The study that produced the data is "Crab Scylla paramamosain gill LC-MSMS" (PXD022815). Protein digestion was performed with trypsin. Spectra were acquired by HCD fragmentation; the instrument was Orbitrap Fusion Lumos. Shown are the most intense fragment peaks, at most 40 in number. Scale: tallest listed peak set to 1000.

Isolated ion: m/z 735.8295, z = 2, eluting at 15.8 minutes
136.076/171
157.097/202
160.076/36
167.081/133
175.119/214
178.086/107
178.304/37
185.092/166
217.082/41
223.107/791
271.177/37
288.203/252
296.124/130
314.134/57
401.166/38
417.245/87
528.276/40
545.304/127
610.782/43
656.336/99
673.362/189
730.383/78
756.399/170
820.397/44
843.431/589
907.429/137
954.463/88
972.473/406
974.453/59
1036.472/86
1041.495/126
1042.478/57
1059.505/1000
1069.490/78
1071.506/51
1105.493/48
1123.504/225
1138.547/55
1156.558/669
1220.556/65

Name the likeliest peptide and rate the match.
SYPSESM(ox)QQELR, 0.99

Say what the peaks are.
y9-CH4SO+ 1059.505
a2+ 223.107
y10-CH4SO+ 1156.558
y7-CH4SO+ 843.431
y8-CH4SO+ 972.473
y2+ 288.203
y9+ 1123.504
y1+ 175.119
y5+ 673.362
imm(Y) 136.076
y6-CH4SO+ 756.399
y7+ 907.429
internal PSE-H2O 296.124
y4+ 545.304
y5-NH3+ 656.336
y3+ 417.245
y8+ 1036.472
y10+ 1220.556
internal PSE 314.134
y9-H2O+ 1105.493
y6+ 820.397
y10++ 610.782
y4-NH3+ 528.276
internal PSES 401.166
y2-NH3+ 271.177

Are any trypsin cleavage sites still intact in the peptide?
None were missed.